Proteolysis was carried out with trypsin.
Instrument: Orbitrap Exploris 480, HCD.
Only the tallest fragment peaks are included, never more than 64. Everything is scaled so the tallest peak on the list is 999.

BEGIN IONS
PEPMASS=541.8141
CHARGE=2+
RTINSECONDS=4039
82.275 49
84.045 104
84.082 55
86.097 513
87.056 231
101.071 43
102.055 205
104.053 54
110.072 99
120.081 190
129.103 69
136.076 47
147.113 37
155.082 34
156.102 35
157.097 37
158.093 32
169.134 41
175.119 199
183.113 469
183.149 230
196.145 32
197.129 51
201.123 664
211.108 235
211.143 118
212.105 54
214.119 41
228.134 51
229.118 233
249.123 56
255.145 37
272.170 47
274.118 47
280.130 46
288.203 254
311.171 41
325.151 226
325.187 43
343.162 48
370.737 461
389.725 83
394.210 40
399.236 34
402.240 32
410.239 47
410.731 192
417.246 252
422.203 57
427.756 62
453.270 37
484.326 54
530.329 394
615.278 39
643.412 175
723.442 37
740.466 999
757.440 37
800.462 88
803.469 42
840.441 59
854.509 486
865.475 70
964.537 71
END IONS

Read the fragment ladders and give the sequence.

The uncharged mass of the precursor at m/z 541.8141 (2+) is 1081.614 Da.

y series from the C-terminal end, starting value H2O + H+ (19.018):
y1 175.119: +156.101 = R
y2 288.203: +113.084 = L/I
y3 417.246: +129.043 = E
y4 530.329: +113.083 = L/I
y5 643.412: +113.083 = L/I
y6 740.466: +97.054 = P
y7 854.509: +114.043 = N
End of the y ladder to MH+: 228.11 = a gap that fits D + L/I, or E + V, or M + P (order open)

From the N-terminus, the b series, with one proton (1.007) as its origin:
b2 229.118: +228.111 = a gap that fits D + L/I, or E + V, or M + P (order open)
b3 343.162: +114.044 = N

Together the steps give <228.111>NPLLELR, with each open stretch written as its mass. L is written for L/I.

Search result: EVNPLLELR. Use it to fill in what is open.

- EV: calculated 228.111, observed 228.111
Total: 1081.613 Da calculated, 1081.614 Da from the precursor.

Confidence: 99%
Ions assigned: 175.12 (y1), 288.20 (y2), 417.25 (y3), 530.33 (y4), 643.41 (y5), 740.47 (y6), 370.74 (y6++), 854.51 (y7), 427.76 (y7++), 229.12 (b2), 343.16 (b3), 158.09 (y1-NH3), 399.24 (y3-H2O), 723.44 (y6-NH3), 211.11 (b2-H2O), 325.15 (b3-H2O), 422.20 (b4-H2O), 102.06 (a1), 201.12 (a2), 183.15 (int. PL-CO), 211.14 (int. PL), 212.11 (int. NP), 214.12 (int. VN), 311.17 (int. VNP), 325.19 (int. NPL), 453.27 (int. PLLE), 84.05 (E-H2O immonium), 86.10 (L/I immonium), 87.06 (N immonium)